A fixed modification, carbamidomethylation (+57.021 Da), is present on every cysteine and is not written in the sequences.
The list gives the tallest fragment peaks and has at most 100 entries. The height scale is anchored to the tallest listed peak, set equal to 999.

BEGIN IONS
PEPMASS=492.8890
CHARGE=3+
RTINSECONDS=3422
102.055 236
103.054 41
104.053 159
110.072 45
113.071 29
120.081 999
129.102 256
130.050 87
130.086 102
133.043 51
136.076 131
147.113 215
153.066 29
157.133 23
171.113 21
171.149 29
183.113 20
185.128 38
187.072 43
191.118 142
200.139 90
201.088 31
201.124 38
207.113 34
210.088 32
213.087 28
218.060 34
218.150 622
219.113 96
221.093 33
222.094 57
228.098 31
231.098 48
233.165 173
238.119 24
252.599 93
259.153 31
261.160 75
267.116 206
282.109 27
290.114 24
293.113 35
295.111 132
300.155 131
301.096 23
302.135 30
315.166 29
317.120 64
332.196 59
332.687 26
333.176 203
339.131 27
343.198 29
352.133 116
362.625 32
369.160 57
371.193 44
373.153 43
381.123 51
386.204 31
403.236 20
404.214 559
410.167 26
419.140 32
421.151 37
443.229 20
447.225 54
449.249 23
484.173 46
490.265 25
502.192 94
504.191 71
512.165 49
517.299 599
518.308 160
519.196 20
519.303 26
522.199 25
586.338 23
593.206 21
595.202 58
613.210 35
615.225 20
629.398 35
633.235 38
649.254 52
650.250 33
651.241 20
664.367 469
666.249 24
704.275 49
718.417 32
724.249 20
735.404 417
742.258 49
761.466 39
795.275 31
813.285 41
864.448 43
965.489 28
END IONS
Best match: MYGCTEAFLADAK
Posterior probability: 0.99
Other candidates: nothing close
Molecular formula: C64H97N15O21S2
Calculated mass: 1475.6425 Da
Error: +1.8 ppm
Explained intensity: 79%
Backbone bonds with an ion: 11 of 12
Taxon: Homo sapiens
Observed mass: 1475.645 Da
Ion assignments: imm F (120.08) | y2 (218.15) | y5 (517.30) | y4 (404.21) | y6 (664.37) | y7 (735.40) | y1-H2O (129.10) | imm E (102.06) | y1 (147.11) | a2 (267.12) | y3 (333.18) | FL-CO internal (233.17) | imm M (104.05) | AF-CO internal (191.12) | b2 (295.11) | imm Y (136.08) | LAD internal (300.16) | b3 (352.13) | y1-NH3 (130.09) | AF internal (219.11) | y2-H2O (200.14) | FL internal (261.16) | AFL internal (332.20) | b5-H2O (595.20) | FLAD internal (447.23) | imm C(cam) (133.04) | YGC internal (381.12) | b6 (742.26) | b4 (512.17) | TE internal (231.10) | LADA internal (371.19) | y8 (864.45) | AD internal (187.07) | b7 (813.29) | y2-NH3 (201.12) | LA internal (185.13) | b5 (613.21) | GC internal (218.06) | YG internal (221.09) | y4-H2O (386.20) | b7-H2O (795.28) | y5(2+) (259.15) | EA internal (201.09) | TEA internal (302.14) | y3-H2O (315.17) | TE-H2O internal (213.09) | y9 (965.49) | y6(2+) (332.69) | LA-CO internal (157.13) | AFLA internal (403.24) | b6-H2O (724.25)

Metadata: The sample was prepared from Homo sapiens. Sample conditions: strain: U2OS; treatment: hydroxyurea; time: 24 h; extract: His10-SUMO-2 conjugate purification (denaturing). Peptides were generated by digestion with trypsin. MS2 fragmentation method: HCD.